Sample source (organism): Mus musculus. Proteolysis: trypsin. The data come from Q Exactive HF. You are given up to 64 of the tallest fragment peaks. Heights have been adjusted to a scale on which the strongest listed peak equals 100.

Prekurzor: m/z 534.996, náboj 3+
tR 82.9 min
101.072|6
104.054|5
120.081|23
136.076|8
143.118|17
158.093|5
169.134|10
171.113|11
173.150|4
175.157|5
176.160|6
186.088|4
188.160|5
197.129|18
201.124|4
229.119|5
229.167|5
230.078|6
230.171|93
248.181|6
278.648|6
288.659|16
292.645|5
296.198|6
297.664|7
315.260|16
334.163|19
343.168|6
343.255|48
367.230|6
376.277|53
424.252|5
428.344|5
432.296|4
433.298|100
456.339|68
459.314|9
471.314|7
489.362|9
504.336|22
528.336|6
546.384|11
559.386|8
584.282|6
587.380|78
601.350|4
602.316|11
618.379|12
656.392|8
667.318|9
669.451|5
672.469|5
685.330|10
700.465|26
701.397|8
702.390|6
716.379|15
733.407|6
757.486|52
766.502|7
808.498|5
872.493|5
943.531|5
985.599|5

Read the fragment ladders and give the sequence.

Converting the precursor at m/z 534.996 (3+) to neutral mass gives 1601.966 Da.

y ladder, read from the C-terminal end, beginning with water plus a proton (19.018):
y1 376.277: +357.259 = K(+229.16)
y2 433.298: +57.021 = G
y3 504.336: +71.038 = A
y4 618.379: +114.043 = N
y5 733.407: +115.028 = D
How far from the last y ion to MH+? 869.57 = a gap, left open

b series, read from the N-terminus, starting from a proton (1.007):
b1 343.255: +342.248 = L/I with the terminal +229.16
b2 456.339: +113.084 = L/I
b3 587.380: +131.041 = M
b4 700.465: +113.085 = L/I
b5 757.486: +57.021 = G
b7 985.599: +228.113 = perhaps D + L/I, or E + V, or M + P (order unknown)

From b 757.486, y 733.407 and the neutral mass: 113.09 = L/I

With a calculated mass of 1601.958 Da, (+229.16)-LLMLGLDNAGK(+229.16) is the matched peptide. Note that the steps do not separate L from I.

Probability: 0.99
Labelled peaks: 376.277: y1 | 433.298: y2 | 504.336: y3 | 618.379: y4 | 733.407: y5 | 343.255: b1 | 456.339: b2 | 587.380: b3 | 700.465: b4 | 757.486: b5 | 985.599: b7 | 601.350: y4-NH3 | 716.379: y5-NH3 | 315.260: a1 | 428.344: a2 | 559.386: a3 | 672.469: a4 | 143.118: int. LG-CO | 158.093: int. NA-CO | 171.113: int. LG | 186.088: int. NA | 201.124: int. LD-CO | 229.119: int. LD | 230.078: int. DN | 104.054: imm. M | 230.171: cleaved tag